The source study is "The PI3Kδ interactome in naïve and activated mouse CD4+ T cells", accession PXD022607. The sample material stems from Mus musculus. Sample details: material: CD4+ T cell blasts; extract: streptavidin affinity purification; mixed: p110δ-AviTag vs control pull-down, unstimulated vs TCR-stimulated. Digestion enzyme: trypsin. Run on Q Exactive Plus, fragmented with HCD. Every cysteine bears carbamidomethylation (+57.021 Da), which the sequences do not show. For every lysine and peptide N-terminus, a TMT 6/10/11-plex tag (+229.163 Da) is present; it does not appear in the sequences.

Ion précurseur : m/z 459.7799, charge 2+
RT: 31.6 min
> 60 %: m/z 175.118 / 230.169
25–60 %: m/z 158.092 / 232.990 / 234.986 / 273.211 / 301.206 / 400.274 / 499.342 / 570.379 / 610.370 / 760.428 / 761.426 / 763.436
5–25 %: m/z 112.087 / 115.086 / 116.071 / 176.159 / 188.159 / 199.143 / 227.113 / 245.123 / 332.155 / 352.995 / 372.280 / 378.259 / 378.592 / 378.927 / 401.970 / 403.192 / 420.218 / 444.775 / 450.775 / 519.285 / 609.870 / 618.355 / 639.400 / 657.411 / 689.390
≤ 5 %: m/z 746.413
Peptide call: AVVASSR (almost certain)
Modifications: only the fixed ones
Precursor error: -4.9 ppm
Bond coverage: 6 of 6
Taxon: Mus musculus
Neutral mass: 917.545 Da
Order not fixed by the main ion series: none
Ions assigned: 175.118: y1 | 420.218: y4 | 519.285: y5 | 618.355: y6 | 301.206: b1 | 400.274: b2 | 499.342: b3 | 570.379: b4 | 657.411: b5 | 158.092: y1-17 | 245.123: y2-17 | 332.155: y3-17 | 403.192: y4-17 | 639.400: b5-18 | 273.211: a1 | 372.280: a2 | 450.775: precursor-18^2 | 199.143: int. VV | 112.087: immonium R-17 | 230.169: intact tag